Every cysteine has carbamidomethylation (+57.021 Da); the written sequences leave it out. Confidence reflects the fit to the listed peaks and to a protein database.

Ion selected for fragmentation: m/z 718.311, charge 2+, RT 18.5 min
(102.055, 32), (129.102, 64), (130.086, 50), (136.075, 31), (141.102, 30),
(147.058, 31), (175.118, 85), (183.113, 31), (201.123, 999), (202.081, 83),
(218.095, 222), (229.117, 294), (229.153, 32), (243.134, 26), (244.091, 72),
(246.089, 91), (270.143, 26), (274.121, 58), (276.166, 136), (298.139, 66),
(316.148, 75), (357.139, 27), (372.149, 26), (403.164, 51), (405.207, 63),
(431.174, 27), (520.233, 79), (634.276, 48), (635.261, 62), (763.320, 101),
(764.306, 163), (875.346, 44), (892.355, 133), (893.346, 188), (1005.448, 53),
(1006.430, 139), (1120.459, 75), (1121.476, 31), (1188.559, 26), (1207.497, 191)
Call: DISN[Deamidated]LEENDETR 0.55 or DISNLEEN[Deamidated]DETR 0.40
Fragment ions, taking the likeliest candidate: 175.118 is y1, 276.166 is y2, 405.207 is y3, 520.233 is y4, 634.276 is y5, 763.320 is y6, 892.355 is y7, 1005.448 is y8, 1120.459 is y9, 1207.497 is y10, 229.117 is b2, 316.148 is b3, 431.174 is b4, 298.139 is b3-H2O, 201.123 is a2, 243.134 is int(LE), 244.091 is int(EN), 102.055 is imm E

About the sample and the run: Sample source (organism): Homo sapiens. Sample conditions: run type: fraction series; material: post-mortem brain tissue; clinical group: dementia; fraction: ERLIC fraction 19. Protein digestion was performed with trypsin. Fragmentation was done with HCD.